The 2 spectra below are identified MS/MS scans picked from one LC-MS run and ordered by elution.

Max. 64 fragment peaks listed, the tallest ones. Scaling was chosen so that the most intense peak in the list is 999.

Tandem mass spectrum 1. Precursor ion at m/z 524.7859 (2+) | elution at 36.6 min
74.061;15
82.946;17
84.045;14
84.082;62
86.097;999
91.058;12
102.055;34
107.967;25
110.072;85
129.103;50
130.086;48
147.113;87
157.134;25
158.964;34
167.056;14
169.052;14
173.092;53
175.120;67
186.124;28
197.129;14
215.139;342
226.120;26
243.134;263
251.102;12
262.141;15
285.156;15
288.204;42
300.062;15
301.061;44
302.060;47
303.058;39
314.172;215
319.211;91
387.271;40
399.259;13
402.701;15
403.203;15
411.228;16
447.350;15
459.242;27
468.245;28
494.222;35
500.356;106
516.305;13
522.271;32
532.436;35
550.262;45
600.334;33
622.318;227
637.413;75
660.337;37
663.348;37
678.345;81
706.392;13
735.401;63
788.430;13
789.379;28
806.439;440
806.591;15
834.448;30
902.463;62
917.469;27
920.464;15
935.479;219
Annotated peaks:
84.045 E-H2O immonium
84.082 K-NH3 immonium
86.097 L/I immonium
102.055 E immonium
129.103 y1-H2O
130.086 y1-NH3
147.113 y1
215.139 a2
226.120 int. PQ
243.134 b2
251.102 int. ID[+21.9819]
314.172 b3
459.242 y8-H2O++
468.245 y8++
622.318 y5
735.401 y6
788.430 y7-H2O
806.439 y7
902.463 b8
917.469 y8-H2O
935.479 y8
Proposed peptides:
1. IEAIPQIDK with a sodium ion in place of a proton (+21.982 Da); the site is not settled	high

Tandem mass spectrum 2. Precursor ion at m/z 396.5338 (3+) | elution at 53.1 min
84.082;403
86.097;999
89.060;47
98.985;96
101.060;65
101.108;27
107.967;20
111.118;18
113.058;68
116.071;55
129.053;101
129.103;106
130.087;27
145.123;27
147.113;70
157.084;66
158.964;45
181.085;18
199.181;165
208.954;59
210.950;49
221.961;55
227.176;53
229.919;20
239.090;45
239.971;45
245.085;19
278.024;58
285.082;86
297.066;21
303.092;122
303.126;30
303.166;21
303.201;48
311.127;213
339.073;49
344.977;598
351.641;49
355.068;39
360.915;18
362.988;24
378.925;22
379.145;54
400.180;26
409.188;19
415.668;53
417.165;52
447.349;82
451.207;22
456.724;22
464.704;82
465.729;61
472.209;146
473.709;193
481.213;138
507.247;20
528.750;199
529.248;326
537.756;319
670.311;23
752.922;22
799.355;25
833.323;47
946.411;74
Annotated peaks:
84.082 K-NH3 immonium
86.097 L/I immonium
101.108 K immonium
129.103 y1-H2O
130.087 y1-NH3
147.113 y1
199.181 a2
227.176 b2
415.668 y6-H2O++
472.209 y7-H2O++
481.213 y7++
507.247 b4
528.750 y8-H2O++
529.248 y8-NH3++
537.756 y8++
670.311 b5
Proposed peptides:
1. LLLEYLEEK, carrying a calcium ion in place of two protons (+37.947 Da) at an undetermined site	high

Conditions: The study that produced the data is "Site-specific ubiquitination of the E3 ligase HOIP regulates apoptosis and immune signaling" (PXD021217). The sample was taken from Homo sapiens. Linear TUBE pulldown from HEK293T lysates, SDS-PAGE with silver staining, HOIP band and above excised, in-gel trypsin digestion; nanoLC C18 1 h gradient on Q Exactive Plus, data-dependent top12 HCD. Sample details: strain: HEK293T; material: cells; extract: GST-linear TUBE pulldown, in-gel tryptic digest. The protease used was trypsin. Peptides were fragmented with HCD.